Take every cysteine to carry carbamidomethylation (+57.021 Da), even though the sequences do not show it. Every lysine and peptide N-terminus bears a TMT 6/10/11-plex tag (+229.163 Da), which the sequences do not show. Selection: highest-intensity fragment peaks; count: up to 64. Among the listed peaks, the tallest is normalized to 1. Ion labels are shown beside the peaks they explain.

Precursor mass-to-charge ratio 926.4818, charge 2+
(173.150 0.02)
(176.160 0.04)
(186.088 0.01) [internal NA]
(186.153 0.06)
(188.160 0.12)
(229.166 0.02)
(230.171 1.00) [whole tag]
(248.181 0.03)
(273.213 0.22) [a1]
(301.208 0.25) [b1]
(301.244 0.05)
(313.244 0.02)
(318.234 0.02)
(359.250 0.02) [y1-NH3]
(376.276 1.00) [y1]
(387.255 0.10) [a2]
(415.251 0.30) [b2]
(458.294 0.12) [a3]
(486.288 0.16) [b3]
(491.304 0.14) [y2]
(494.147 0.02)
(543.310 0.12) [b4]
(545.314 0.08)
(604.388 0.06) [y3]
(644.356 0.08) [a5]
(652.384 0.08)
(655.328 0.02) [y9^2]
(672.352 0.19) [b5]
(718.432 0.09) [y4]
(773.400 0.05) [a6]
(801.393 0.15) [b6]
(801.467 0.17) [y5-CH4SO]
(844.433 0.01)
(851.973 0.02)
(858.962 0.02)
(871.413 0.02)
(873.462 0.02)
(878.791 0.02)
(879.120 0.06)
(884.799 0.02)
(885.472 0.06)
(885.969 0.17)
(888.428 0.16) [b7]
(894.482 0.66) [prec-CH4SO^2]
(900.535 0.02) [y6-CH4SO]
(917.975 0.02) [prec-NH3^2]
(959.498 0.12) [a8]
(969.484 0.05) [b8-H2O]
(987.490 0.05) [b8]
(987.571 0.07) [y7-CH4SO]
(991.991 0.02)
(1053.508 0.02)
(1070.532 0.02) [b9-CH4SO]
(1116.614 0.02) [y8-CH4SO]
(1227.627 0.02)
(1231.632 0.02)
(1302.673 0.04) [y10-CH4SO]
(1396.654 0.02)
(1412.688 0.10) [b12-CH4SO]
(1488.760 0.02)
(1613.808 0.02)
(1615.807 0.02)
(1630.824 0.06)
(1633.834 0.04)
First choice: ANAGEESVM[+15.9949]NLDK [99%]
Mods: oxidation on M9
Calculated mass: 1850.9450 Da
Bonds covered: 12 of 12
From protein: Succinate dehydrogenase [ubiquinone] flavoprotein subunit, mitochondrial (Sdha, Q8K2B3)
Species: Mus musculus
Observed mass: 1850.949 Da
Order not fixed by the main ion series: none

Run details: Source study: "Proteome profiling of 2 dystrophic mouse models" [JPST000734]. The sample derives from Mus musculus. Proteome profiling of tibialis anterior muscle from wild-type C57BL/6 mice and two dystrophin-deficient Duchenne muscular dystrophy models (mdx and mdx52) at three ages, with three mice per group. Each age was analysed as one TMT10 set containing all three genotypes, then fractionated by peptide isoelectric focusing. Conditions of this sample: strain: C57BL/6 background; material: tibialis anterior muscle; health: mixed: healthy and Duchenne muscular dystrophy models; time: 80 weeks of age; multiplexed genotypes: wild type, mdx, mdx52 (3 mice each); fraction: IEF fraction 29. The protease here was trypsin. Mass spectrometer Q Exactive, fragmentation HCD.